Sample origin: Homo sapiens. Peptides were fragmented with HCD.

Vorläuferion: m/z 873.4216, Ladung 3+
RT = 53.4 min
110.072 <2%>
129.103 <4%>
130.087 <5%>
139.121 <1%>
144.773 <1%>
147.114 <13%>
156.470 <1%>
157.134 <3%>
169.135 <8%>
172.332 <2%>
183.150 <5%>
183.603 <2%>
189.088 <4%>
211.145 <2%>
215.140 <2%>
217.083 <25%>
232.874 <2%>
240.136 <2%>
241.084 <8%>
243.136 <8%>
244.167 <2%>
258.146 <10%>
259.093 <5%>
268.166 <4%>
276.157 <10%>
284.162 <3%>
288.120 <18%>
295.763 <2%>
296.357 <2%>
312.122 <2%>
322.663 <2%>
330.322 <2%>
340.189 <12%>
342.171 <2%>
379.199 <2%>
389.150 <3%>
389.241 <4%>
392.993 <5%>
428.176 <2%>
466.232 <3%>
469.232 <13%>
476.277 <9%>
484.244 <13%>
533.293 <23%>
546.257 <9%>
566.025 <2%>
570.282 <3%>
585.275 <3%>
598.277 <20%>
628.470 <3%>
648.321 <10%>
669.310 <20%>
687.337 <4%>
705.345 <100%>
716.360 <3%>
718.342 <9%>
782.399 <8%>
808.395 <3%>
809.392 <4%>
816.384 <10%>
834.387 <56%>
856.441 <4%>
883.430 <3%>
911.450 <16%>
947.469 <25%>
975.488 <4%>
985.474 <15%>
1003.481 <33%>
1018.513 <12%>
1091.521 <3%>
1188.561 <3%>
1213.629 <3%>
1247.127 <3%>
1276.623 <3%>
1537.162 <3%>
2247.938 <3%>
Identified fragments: 147.114 y1, 276.157 y2, 389.241 y3, 476.277 y4, 533.293 y5, 648.321 y6, 705.345 y7, 834.387 y8, 947.469 y9, 1018.513 y10, 808.395 y15^2, 217.083 b2, 288.120 b3, 484.244 b5, 718.342 b7, 1003.481 b10, 1213.629 b12, 129.103 y1-H2O, 130.087 y1-NH3, 258.146 y2-H2O, 687.337 y7-H2O, 816.384 y8-H2O, 466.232 b5-H2O, 985.474 b10-H2O, 189.088 a2, 975.488 a10, 183.150 internal-LP-CO, 211.145 internal-LP, 215.140 internal-LE-CO, 241.084 internal-EE-H2O, 243.136 internal-LE, 259.093 internal-EE, 268.166 internal-APV, 284.162 internal-PVS, 340.189 internal-PLE, 469.232 internal-PLEE, 546.257 internal-PVSFD, 598.277 internal-PLEEE, 669.310 internal-PLEEEA
Call: SEAPVSFDGLPLEEEALEGDGSLEK
Chance of being right: 99%
PTMs: none
Calculated monoisotopic mass: 2617.2283 Da
Source protein: Protein Aster-B (GRAMD1B, Q3KR37)
Position in protein: 293-317
Species: Homo sapiens
Neutral mass: 2617.243 Da